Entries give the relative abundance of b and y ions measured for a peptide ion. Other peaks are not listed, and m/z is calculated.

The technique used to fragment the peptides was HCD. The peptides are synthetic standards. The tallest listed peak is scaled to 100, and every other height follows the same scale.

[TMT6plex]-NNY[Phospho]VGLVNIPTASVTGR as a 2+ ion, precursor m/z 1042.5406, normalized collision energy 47
<peaks>
1. {458.256, 100} [b2]
2. {344.213, 77} [b1]
3. {701.286, 53} [b3]
4. {175.119, 48} [y1]
5. {857.376, 42} [b5]
6. {788.426, 41} [y8]
7. {970.460, 24} [b6]
8. {800.354, 22} [b4]
9. {232.140, 19} [y2]
10. {333.188, 17} [y3]
11. {519.289, 16} [y5]
12. {590.326, 15} [y6]
13. {432.257, 12} [y4]
14. {692.401, 10} [y14++]
15. {1284.727, 9} [y13]
16. {691.373, 7} [y7]
17. {901.510, 7} [y9]
18. {1015.553, 7} [y10]
19. {1183.571, 7} [b8]
20. {1114.621, 4} [y11]
21. {1383.795, 4} [y14]
22. {1069.528, 3} [b7]
</peaks>

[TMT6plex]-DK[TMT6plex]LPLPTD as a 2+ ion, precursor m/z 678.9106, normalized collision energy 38
<peaks>
1. {513.342, 100} [b5++]
2. {332.145, 50} [y3]
3. {456.800, 41} [b4++]
4. {815.539, 16} [b3]
5. {1025.676, 16} [b5]
6. {345.197, 13} [b1]
7. {235.092, 12} [y2]
8. {612.392, 11} [b7++]
9. {702.455, 11} [b2]
10. {912.592, 6} [b4]
11. {561.868, 4} [b6++]
12. {542.282, 3} [y5]
13. {1012.624, 3} [y7]
14. {445.229, 2} [y4]
15. {655.366, 1} [y6]
</peaks>

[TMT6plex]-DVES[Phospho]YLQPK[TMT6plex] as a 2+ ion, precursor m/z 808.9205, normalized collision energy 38
<peaks>
1. {473.328, 100} [y2]
2. {345.197, 37} [b1]
3. {573.308, 17} [b3]
4. {444.266, 15} [b2]
5. {376.276, 13} [y1]
6. {601.387, 8} [y3]
7. {714.471, 6} [y4]
8. {877.534, 4} [y5]
9. {1144.512, 1} [b7]
</peaks>

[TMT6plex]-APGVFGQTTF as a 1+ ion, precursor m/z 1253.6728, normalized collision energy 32
<peaks>
1. {301.207, 100} [b1]
2. {953.473, 99} [y9]
3. {554.350, 67} [b4]
4. {886.498, 49} [b7]
5. {701.418, 46} [b5]
6. {987.546, 31} [b8]
7. {455.282, 30} [b3]
8. {758.440, 26} [b6]
9. {1088.594, 15} [b9]
10. {398.260, 5} [b2]
11. {700.330, 5} [y6]
</peaks>

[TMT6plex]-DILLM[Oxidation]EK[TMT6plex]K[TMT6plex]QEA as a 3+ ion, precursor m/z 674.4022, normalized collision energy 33
<peaks>
1. {345.197, 100} [b1]
2. {902.055, 94} [b9++]
3. {571.365, 69} [b3]
4. {458.281, 52} [b2]
5. {531.340, 46} [y5++]
6. {684.449, 32} [b4]
7. {595.861, 20} [y6++]
8. {704.414, 17} [y4]
9. {659.396, 7} [b7++]
10. {839.005, 6} [y10++]
11. {1190.714, 6} [y6]
12. {725.921, 4} [y8++]
13. {782.463, 4} [y9++]
14. {831.485, 4} [b5]
15. {347.156, 3} [y3]
16. {960.527, 3} [b6]
17. {1061.672, 3} [y5]
</peaks>

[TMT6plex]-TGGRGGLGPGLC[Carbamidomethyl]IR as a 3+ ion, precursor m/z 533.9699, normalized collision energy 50
<peaks>
1. {175.119, 100} [y1]
2. {618.339, 46} [y5]
3. {520.296, 44} [b10++]
4. {772.413, 38} [y7]
5. {443.259, 34} [b8++]
6. {715.405, 29} [b6]
7. {445.261, 20} [b3]
8. {331.218, 17} [b1]
9. {288.203, 16} [y2]
10. {388.239, 16} [b2]
11. {448.234, 16} [y3]
12. {885.510, 16} [b8]
13. {999.540, 16} [y10]
14. {561.318, 12} [y4]
15. {491.785, 9} [b9++]
16. {358.206, 8} [b6++]
17. {942.519, 8} [y9]
18. {1039.585, 7} [b10]
19. {301.185, 5} [b4++]
20. {414.748, 3} [b7++]
21. {576.838, 3} [b11++]
22. {713.395, 3} [b13++]
23. {578.324, 2} [y11++]
24. {635.346, 2} [y13++]
</peaks>

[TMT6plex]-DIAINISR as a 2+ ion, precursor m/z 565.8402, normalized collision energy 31
<peaks>
1. {756.445, 100} [b5]
2. {175.119, 82} [y1]
3. {786.483, 65} [y7]
4. {529.318, 64} [b3]
5. {345.197, 60} [b1]
6. {642.402, 47} [b4]
7. {956.561, 40} [b7]
8. {869.529, 38} [b6]
9. {673.399, 35} [y6]
10. {458.281, 24} [b2]
11. {602.362, 14} [y5]
12. {489.278, 12} [y4]
13. {262.151, 9} [y2]
14. {375.235, 7} [y3]
</peaks>

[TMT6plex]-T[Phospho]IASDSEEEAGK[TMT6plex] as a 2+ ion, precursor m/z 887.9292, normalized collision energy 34
<peaks>
1. {433.297, 100} [y2]
2. {411.184, 99} [b1]
3. {504.334, 93} [y3]
4. {978.494, 76} [y7]
5. {1251.590, 51} [y10]
6. {376.276, 50} [y1]
7. {633.377, 44} [y4]
8. {1364.674, 38} [y11]
9. {762.419, 37} [y5]
10. {1180.553, 35} [y9]
11. {797.364, 24} [b5]
12. {595.305, 23} [b3]
13. {1093.521, 17} [y8]
14. {891.462, 16} [y6]
15. {524.268, 14} [b2]
16. {1271.524, 4} [b9]
17. {1142.482, 3} [b8]
18. {682.337, 2} [b4]
19. {1013.439, 2} [b7]
20. {1342.561, 2} [b10]
21. {884.396, 1} [b6]
22. {1399.583, 1} [b11]
</peaks>

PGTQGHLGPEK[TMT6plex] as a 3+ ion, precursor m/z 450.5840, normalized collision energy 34
<peaks>
1. {659.393, 100} [y4]
2. {301.689, 57} [y3++]
3. {602.371, 52} [y3]
4. {626.846, 49} [y10++]
5. {376.276, 42} [y1]
6. {578.268, 42} [b6]
7. {289.638, 34} [b6++]
8. {505.318, 26} [y2]
9. {772.477, 22} [y5]
10. {155.081, 20} [b2]
11. {598.335, 14} [y9++]
12. {330.200, 10} [y4++]
13. {483.782, 10} [y7++]
14. {346.180, 7} [b7++]
15. {374.690, 7} [b8++]
16. {455.271, 7} [y6++]
17. {547.811, 5} [y8++]
18. {691.352, 5} [b7]
19. {256.129, 4} [b3]
20. {386.742, 3} [y5++]
</peaks>

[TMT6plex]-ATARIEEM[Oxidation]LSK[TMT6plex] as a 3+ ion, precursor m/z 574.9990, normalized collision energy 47
<peaks>
1. {463.308, 100} [y2]
2. {376.276, 73} [y1]
3. {301.207, 43} [b1]
4. {315.200, 43} [b4++]
5. {402.255, 43} [b2]
6. {436.264, 42} [b6++]
7. {473.292, 38} [b3]
8. {576.392, 38} [y3]
9. {500.785, 30} [b7++]
10. {1347.714, 11} [b10]
11. {629.393, 6} [b4]
12. {1000.562, 5} [b7]
13. {871.520, 2} [b6]
</peaks>

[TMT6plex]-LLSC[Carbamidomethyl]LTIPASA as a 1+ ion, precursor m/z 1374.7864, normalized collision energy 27
<peaks>
1. {1030.617, 100} [b7]
2. {917.533, 43} [b6]
3. {816.485, 13} [b5]
4. {1198.707, 6} [b9]
5. {456.338, 5} [b2]
6. {703.401, 5} [b4]
7. {1285.739, 5} [b10]
8. {345.177, 3} [y4]
9. {543.370, 3} [b3]
10. {343.254, 2} [b1]
11. {458.261, 1} [y5]
12. {1127.670, 1} [b8]
</peaks>

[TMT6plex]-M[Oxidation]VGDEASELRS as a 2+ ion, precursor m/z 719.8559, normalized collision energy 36
<peaks>
1. {375.235, 100} [y3]
2. {791.389, 61} [y7]
3. {662.347, 33} [y6]
4. {667.335, 28} [b10++]
5. {963.438, 25} [y9]
6. {1062.506, 25} [y10]
7. {377.206, 21} [b1]
8. {648.322, 18} [b4]
9. {1064.477, 12} [b8]
10. {777.365, 10} [b5]
11. {262.151, 7} [y2]
12. {476.274, 6} [b2]
13. {504.278, 6} [y4]
14. {591.310, 4} [y5]
15. {848.402, 4} [b6]
16. {906.416, 4} [y8]
17. {935.434, 4} [b7]
18. {533.295, 3} [b3]
19. {1177.561, 3} [b9]
</peaks>

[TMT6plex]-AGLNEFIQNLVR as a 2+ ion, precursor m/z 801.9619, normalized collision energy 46
<peaks>
1. {714.398, 100} [b5]
2. {175.119, 81} [y1]
3. {358.229, 51} [b2]
4. {585.356, 51} [b4]
5. {861.467, 47} [b6]
6. {301.207, 40} [b1]
7. {471.313, 31} [b3]
8. {274.187, 12} [y2]
9. {387.271, 10} [y3]
10. {501.314, 9} [y4]
11. {889.525, 9} [y7]
12. {974.551, 9} [b7]
13. {629.373, 6} [y5]
14. {742.457, 4} [y6]
15. {1102.609, 3} [b8]
16. {1132.611, 3} [y9]
17. {1302.716, 3} [y11]
18. {1018.568, 2} [y8]
19. {1216.652, 1} [b9]
</peaks>